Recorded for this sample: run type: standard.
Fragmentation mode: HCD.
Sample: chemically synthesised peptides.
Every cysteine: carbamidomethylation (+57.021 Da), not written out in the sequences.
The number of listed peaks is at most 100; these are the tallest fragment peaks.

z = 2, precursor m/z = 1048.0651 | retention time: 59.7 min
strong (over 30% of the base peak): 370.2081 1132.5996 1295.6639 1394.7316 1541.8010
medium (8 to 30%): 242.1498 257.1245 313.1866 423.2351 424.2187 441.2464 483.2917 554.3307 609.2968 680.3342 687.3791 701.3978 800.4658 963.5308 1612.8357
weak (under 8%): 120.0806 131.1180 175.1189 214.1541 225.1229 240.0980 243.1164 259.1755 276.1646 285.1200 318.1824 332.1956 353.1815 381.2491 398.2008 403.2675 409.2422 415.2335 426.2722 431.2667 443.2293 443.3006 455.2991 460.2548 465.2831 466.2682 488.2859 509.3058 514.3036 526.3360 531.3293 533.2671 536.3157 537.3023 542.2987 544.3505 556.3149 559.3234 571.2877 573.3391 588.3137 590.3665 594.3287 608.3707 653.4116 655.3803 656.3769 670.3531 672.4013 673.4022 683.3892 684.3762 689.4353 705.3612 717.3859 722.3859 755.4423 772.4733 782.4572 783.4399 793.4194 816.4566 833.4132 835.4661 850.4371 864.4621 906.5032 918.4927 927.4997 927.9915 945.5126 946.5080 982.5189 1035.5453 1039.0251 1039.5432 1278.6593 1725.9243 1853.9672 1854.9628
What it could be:
* IQQLAFVYPELLAGEFTR (prob. 99%)
Monoisotopic mass: 2094.1150 Da; Mass error: +0.3 ppm; Matched intensity: 80%; Bond coverage: 15 of 17; Neutral mass: 2094.116 Da
Assignments: 120.0806 imm F, 175.1189 y1, 214.1541 a2, 225.1229 b2-17, 242.1498 b2, 257.1245 internal QQ, 276.1646 y2, 313.1866 internal QLA, 318.1824 internal AFV, 332.1956 internal LAF, 353.1815 b3-17, 370.2081 b3, 423.2351 y3, 431.2667 internal LAFV, 441.2464 internal QQLA, 455.2991 a4, 460.2548 internal QLAF, 465.2831 b4-18, 466.2682 b4-17, 483.2917 b4, 526.3360 a5, 536.3157 b5-18, 537.3023 b5-17, 554.3307 b5, 609.2968 y5, 673.4022 a6, 680.3342 y6, 683.3892 b6-18, 684.3762 b6-17, 701.3978 b6, 772.4733 a7, 782.4572 b7-18, 783.4399 b7-17, 793.4194 y7, 800.4658 b7, 906.5032 y8, 918.4927 y16-18^2, 927.4997 y16^2, 945.5126 b8-18, 946.5080 b8-17, 963.5308 b8, 982.5189 y17-18^2, 1035.5453 y9, 1039.5432 p-17^2, 1132.5996 y10, 1295.6639 y11, 1394.7316 y12, 1541.8010 y13, 1612.8357 y14, 1725.9243 y15, 1853.9672 y16, 1854.9628 y16 M+1